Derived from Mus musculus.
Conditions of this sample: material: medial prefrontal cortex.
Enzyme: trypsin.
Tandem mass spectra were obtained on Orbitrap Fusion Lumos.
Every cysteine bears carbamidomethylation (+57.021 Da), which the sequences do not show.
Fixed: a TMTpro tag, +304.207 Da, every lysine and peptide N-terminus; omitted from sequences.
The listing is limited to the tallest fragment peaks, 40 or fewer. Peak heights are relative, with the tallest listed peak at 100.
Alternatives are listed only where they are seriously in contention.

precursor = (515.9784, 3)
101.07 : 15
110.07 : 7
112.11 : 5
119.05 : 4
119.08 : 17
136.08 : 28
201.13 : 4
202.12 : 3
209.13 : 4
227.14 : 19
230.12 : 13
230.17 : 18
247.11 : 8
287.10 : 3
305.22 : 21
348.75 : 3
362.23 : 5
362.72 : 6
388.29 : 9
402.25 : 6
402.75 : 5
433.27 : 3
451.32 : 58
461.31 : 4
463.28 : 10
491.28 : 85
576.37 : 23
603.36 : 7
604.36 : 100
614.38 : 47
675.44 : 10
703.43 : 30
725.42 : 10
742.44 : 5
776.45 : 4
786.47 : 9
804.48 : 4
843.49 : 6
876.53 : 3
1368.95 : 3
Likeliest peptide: GELVTQYK
Certainty: firm
Explained intensity: 78%; Bond coverage: 7 of 7; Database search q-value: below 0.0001; Source protein: Diacylglycerol kinase gamma (Dgkg, Q91WG7); Observed mass: 1544.913 Da; Residues whose order the peaks leave open: none
Peak identities: 101.07 imm(Q) | 136.08 imm(Y) | 201.13 int VT | 230.12 int TQ | 305.22 whole tag | 362.23 b1 | 451.32 y1 | 463.28 a2 | 491.28 b2 | 576.37 a3 | 604.36 b3 | 614.38 y2 | 675.44 a4 | 703.43 b4 | 725.42 y3-NH3 | 742.44 y3 | 786.47 b5-H2O | 804.48 b5 | 843.49 y4